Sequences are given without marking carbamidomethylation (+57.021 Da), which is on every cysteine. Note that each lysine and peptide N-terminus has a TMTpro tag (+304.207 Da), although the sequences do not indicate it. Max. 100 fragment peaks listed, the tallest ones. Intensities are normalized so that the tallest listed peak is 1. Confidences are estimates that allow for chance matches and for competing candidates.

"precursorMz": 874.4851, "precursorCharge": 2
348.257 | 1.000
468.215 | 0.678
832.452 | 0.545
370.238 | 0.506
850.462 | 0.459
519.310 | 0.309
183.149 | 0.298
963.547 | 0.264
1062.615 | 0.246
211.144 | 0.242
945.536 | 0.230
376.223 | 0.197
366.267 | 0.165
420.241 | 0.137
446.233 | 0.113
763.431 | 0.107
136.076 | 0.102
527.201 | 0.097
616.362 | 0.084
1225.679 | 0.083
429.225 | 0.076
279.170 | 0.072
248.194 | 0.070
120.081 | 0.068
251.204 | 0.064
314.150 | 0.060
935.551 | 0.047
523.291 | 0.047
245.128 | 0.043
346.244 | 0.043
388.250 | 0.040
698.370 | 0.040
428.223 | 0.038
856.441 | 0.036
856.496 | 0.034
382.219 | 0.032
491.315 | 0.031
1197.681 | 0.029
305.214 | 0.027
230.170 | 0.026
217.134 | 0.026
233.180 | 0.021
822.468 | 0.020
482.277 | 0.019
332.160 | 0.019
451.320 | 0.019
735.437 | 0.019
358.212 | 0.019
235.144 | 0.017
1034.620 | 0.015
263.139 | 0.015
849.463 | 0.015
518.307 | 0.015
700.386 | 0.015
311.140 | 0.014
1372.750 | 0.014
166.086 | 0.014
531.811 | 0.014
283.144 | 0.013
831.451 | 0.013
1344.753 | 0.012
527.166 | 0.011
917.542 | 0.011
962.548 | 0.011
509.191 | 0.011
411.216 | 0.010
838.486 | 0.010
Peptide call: DVPFSIVYFPLF
Confidence: 0.99
Monoisotopic mass: 1746.9557 Da; Share of listed intensity explained: 55%; Bond coverage: 11 of 11; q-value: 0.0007; From protein: Mitochondrial glutamate carrier 1 (Slc25a22, A0A0G2K5L2); Position in protein: 197-208; Protein's organism: Rattus norvegicus; Observed mass: 1746.956 Da; Termini: one end was not made by the enzyme; Residues whose order the peaks leave open: none
Fragment assignments: 166.086 is y(1) +F, 279.170 is y(2) +L, 376.223 is y(3) +P, 523.291 is y(4) +F, 420.241 is b(1) +D, 519.310 is b(2) +V, 616.362 is b(3) +P, 763.431 is b(4) +F, 850.462 is b(5) +S, 963.547 is b(6) +I, 1062.615 is b(7) +V, 1225.679 is b(8) +Y, 1372.750 is b(9) +F, 358.212 is y(3)-H2O, 832.452 is b(5)-H2O, 945.536 is b(6)-H2O, 491.315 is a(2), 735.437 is a(4), 822.468 is a(5), 935.551 is a(6), 1034.620 is a(7), 1197.681 is a(8), 1344.753 is a(9), 183.149 is internal-PL-CO, 211.144 is internal-PL, 217.134 is internal-PF-CO, 235.144 is internal-VY-CO, 245.128 is internal-PF, 263.139 is internal-VY, 283.144 is internal-YF-CO, 311.140 is internal-YF, 314.150 is internal-PFS-H2O, 332.160 is internal-PFS, 120.081 is immonium F, 136.076 is immonium Y, 305.214 is whole tag

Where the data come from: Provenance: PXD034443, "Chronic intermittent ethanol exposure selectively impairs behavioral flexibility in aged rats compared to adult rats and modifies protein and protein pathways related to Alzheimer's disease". The sample was prepared from Rattus norvegicus. Recorded for this sample: material: hippocampus; time: young adult (8 weeks old at start); tmt mix: ethanol gavage and water gavage rats; fraction: 18. Protein digestion was performed with trypsin. Instrument used: Q Exactive HF.